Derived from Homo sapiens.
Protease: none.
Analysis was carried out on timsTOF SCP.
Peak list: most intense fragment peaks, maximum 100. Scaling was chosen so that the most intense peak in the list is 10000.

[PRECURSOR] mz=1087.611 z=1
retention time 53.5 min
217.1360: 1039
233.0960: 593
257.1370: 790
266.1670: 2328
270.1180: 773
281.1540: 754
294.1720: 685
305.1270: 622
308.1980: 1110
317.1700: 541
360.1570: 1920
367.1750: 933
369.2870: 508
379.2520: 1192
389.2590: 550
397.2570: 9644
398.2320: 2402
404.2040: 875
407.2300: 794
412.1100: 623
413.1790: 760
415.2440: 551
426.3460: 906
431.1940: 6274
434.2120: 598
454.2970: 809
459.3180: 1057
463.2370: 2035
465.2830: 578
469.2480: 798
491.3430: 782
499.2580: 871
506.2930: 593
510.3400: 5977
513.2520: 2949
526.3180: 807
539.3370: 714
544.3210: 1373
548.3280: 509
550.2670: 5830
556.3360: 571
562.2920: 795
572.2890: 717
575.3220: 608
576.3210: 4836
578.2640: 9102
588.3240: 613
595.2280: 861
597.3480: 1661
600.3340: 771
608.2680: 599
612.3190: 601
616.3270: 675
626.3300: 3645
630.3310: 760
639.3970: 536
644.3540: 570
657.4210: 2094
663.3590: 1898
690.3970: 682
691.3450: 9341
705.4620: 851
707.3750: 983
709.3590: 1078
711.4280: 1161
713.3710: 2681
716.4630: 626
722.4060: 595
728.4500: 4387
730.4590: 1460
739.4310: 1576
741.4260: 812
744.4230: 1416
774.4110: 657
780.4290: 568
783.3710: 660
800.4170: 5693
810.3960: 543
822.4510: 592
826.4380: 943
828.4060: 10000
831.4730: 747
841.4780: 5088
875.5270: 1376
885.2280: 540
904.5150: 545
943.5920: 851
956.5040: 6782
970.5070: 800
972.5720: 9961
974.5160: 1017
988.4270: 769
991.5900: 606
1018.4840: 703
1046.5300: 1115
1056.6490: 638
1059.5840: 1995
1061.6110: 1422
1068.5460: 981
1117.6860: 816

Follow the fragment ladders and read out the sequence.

Taking the precursor at m/z 1087.611 with its charge of 1+, we get a neutral mass of 1086.604 Da.

The y series goes from the C-terminus, and its starting value is water plus a proton (19.018):
y ion 397.2570: +378.2392 = an open gap
y ion 510.3400: +113.0830 = L/I
y ion 728.4500: +218.1100 = a mass that would fit A + F
y ion 875.5270: +147.0770 = F
y ion 972.5720: +97.0450 = P
Taking the last y ion from MH+ leaves 115.04 = D

Beginning at a proton (1.007), read the b ions from the N-terminus:
b ion 360.1570: +359.1497 = an open gap
b ion 431.1940: +71.0370 = A
b ion 578.2640: +147.0700 = F
b ion 691.3450: +113.0810 = L/I
b ion 828.4060: +137.0610 = H
b ion 956.5040: +128.0980 = K
Beyond the last b ion, up to the whole peptide (MH+, less water): 113.10 = L/I

Peptide match DPFAFIHKI; calc. mass 1086.586 Da. The steps do not tell L from I, so the letters chosen there are not shown by the ladders.

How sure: confident
Fragment matches: 828.4060 = b7 | 972.5720 = y8 | 397.2570 = y3 | 691.3450 = b6 | 578.2640 = b5 | 956.5040 = b8 | 431.1940 = b4 | 510.3400 = y4 | 550.2670 = a5 | 800.4170 = a7 | 576.3210 = PFAFI internal | 728.4500 = y6 | 713.3710 = PFAFIH internal | 266.1670 = HK internal | 463.2370 = PFAF internal | 360.1570 = b3 | 663.3590 = a6 | 875.5270 = y7 | 379.2520 = y3-H2O | 711.4280 = y6-NH3 | 526.3180 = FIHK internal | 413.1790 = b4-H2O | 810.3960 = b7-H2O